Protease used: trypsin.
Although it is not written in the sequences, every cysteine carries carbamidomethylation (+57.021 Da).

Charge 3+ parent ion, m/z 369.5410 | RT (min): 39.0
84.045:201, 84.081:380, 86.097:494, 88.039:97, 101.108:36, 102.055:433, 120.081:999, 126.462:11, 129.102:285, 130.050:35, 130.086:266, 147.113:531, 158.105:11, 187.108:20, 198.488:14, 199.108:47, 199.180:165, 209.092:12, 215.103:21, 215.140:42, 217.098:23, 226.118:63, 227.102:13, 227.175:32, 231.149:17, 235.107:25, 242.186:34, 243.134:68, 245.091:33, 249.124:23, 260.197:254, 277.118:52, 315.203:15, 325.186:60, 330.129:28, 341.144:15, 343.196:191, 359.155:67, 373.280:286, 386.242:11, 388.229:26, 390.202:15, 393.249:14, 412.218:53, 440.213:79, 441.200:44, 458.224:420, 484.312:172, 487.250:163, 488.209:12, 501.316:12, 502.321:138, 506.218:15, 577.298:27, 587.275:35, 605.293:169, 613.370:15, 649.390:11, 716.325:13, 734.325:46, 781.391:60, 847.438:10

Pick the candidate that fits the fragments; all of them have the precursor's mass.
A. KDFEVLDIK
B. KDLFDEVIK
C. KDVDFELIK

Candidate C, KDVDFELIK. Ion matches (b and y): 2 for A, 2 for B and 9 for C.

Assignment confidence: 99%
Fragment annotation: {"84.045": "imm. E-H2O", "84.081": "imm. K-NH3", "86.097": "imm. L/I", "88.039": "imm. D", "101.108": "a1", "102.055": "imm. E", "120.081": "imm. F", "129.102": "y1-H2O", "130.086": "y1-NH3", "147.113": "y1", "187.108": "int(DV-CO)", "199.180": "int(LI-CO)", "215.103": "int(DV)", "215.140": "int(EL-CO)", "226.118": "b2-H2O", "227.102": "b2-NH3", "227.175": "int(LI)", "242.186": "y2-H2O", "243.134": "int(EL)", "249.124": "int(FE-CO)", "260.197": "y2", "277.118": "int(FE)", "315.203": "a3", "325.186": "b3-H2O", "330.129": "int(DVD)", "343.196": "b3", "359.155": "b6-NH3++", "373.280": "y3", "390.202": "int(FEL)", "440.213": "b4-H2O", "441.200": "b4-NH3", "458.224": "b4", "484.312": "y4-H2O", "502.321": "y4", "577.298": "a5", "587.275": "b5-H2O", "605.293": "b5", "649.390": "y5", "716.325": "b6-H2O", "734.325": "b6"}